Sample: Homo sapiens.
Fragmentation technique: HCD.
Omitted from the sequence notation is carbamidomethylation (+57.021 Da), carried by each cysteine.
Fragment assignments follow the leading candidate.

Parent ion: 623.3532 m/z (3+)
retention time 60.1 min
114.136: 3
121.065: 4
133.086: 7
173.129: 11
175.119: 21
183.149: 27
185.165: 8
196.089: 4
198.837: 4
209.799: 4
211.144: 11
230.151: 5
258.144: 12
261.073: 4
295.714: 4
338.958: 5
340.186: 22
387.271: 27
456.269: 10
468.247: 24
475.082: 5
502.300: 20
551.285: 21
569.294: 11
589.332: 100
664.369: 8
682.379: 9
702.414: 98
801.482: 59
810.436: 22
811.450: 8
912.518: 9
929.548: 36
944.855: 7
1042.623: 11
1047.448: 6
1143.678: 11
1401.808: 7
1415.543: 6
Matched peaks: y5 (589.332); y6 (702.414); y7 (801.482); y8 (929.548); y3 (387.271); internal IP-CO (183.149); internal PLEQ (468.247); internal PLE (340.186); y1 (175.119); y4 (502.300); b3 (258.144); y10 (1143.678); internal IP (211.144); y9 (1042.623); internal PLEQT (569.294); y8-H2O++ (456.269); internal PLEQTL (682.379); y8-NH3 (912.518); a3 (230.151)
Proposed peptide: SGIPLEQTLQVLSDLVR
Estimated probability: 0.99
Modified residues: none
Molecular formula: C82H142N22O27
Matched intensity: 78%
Bond coverage: 10 of 16
Source protein: 1-acylglycerol-3-phosphate O-acyltransferase PNPLA3 (PNPLA3, Q9NST1)